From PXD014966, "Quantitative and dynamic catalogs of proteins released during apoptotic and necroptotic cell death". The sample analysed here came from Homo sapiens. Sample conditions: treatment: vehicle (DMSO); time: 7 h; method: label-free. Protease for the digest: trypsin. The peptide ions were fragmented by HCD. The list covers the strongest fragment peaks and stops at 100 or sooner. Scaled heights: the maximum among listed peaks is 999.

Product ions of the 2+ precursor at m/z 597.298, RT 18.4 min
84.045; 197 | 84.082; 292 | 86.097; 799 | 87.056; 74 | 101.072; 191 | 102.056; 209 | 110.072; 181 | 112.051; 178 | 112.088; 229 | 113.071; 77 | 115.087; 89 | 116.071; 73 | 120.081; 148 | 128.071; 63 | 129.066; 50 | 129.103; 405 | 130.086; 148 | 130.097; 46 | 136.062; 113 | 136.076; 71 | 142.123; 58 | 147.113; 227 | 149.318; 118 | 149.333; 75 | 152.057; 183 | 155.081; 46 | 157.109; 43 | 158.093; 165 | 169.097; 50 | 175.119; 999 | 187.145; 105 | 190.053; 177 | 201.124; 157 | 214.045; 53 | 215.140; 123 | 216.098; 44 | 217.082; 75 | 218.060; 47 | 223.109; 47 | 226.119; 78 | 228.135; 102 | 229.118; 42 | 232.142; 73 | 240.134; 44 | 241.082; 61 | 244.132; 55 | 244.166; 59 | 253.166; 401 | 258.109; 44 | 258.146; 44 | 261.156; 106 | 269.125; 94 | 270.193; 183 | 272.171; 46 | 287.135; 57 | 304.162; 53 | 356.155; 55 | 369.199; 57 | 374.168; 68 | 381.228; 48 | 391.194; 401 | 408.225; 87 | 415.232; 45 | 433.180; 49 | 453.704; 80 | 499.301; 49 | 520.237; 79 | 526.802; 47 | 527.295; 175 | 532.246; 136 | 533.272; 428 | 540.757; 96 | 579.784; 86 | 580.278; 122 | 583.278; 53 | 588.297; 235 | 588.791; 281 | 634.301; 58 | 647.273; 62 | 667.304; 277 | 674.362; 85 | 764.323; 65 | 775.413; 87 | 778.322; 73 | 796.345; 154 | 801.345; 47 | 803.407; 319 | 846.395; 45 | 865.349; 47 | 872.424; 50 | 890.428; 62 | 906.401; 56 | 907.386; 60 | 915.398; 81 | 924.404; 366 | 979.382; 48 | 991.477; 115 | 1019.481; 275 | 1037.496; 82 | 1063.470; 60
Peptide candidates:
* LRQEFESER, confident, 99%
Mods: none
Theoretical neutral mass: 1192.5836 Da
Matched intensity: 55%
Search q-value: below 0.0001
Protein: Rho GTPase-activating protein 30 (ARHGAP30, Q7Z6I6)
Protein positions: 66-74
Residues whose order the peaks leave open: none
Matched peaks:
84.05  Imm-E-18
86.10  Imm-L/I
101.07  Imm-Q
102.06  Imm-E
112.09  Imm-R-17
120.08  Imm-F
157.11  y1-18
158.09  y1-17
175.12  y1
217.08  int. ES
253.17  b2-17
258.11  int. QE
270.19  b2
287.14  y2-17
304.16  y2
374.17  y3-17
381.23  b3-17
391.19  y3
453.70  y7-18^2
499.30  a4
520.24  y4
527.30  b4
532.25  y8-17^2
540.76  y8^2
588.30  precursor-18^2
588.79  precursor-17^2
667.30  y5
674.36  b5
775.41  a6
796.35  y6
803.41  b6
872.42  b7-18
890.43  b7
906.40  y7-18
907.39  y7-17
924.40  y7
1019.48  b8
1063.47  y8-17